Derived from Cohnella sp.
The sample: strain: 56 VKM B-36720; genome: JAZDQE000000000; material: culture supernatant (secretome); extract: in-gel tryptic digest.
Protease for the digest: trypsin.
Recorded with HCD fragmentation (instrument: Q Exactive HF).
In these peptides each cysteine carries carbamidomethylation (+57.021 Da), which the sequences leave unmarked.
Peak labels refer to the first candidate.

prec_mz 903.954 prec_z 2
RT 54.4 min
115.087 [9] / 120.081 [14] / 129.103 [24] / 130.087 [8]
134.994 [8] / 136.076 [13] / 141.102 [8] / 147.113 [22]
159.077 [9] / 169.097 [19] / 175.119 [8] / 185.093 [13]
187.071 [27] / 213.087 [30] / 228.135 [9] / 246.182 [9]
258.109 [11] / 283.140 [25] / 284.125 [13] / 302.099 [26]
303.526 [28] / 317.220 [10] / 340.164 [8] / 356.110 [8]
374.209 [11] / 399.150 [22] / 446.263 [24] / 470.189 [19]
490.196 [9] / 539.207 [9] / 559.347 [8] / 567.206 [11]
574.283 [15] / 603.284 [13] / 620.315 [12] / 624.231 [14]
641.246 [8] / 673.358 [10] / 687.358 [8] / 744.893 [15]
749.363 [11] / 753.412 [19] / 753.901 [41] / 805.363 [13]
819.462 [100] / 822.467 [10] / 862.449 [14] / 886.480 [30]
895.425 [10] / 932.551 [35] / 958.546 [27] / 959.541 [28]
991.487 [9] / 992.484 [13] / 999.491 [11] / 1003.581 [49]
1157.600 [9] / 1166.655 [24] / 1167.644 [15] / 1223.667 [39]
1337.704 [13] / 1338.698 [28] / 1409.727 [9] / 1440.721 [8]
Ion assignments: y1 +K = 147.113, y2 +V = 246.182, y3 +A = 317.220, y4 +E = 446.263, y5 +I = 559.347, y7 +PY = 819.462, y8 +L = 932.551, y9 +A = 1003.581, y10 +Y = 1166.655, y11 +G = 1223.667, y12 +N = 1337.704, y14^2 +PA = 753.412, b2 +AD = 187.071, b3 +D = 302.099, b4 +P = 399.150, b5 +A = 470.189, b7 +NG = 641.246, y1-18 = 129.103, y1-17 = 130.087, y14-17^2 = 744.893, b6-17 = 567.206, b7-17 = 624.231, a2 = 159.077, precursor-17^2 = 895.425, int. PA-28 = 141.102, int. PA = 169.097, int. DP-28 = 185.093, int. DP = 213.087, int. PAN = 283.140, int. DPA = 284.125, int. PANG = 340.164, int. LPY = 374.209, int. PYIEAV = 673.358, immonium Y = 136.076
Best match: ADDPANGYALPYIEAVK - 99%
Chemical formula: C82H123N19O27
Monoisotopic mass: 1805.8836 Da
Share of listed intensity explained: 61%
Cleavages seen: 14 of 16
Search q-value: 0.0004
Protein: S-layer homology domain-containing protein (KB449_29980, A0ABT6TQS4)
Protein positions: 97-113
Precursor neutral mass: 1805.893 Da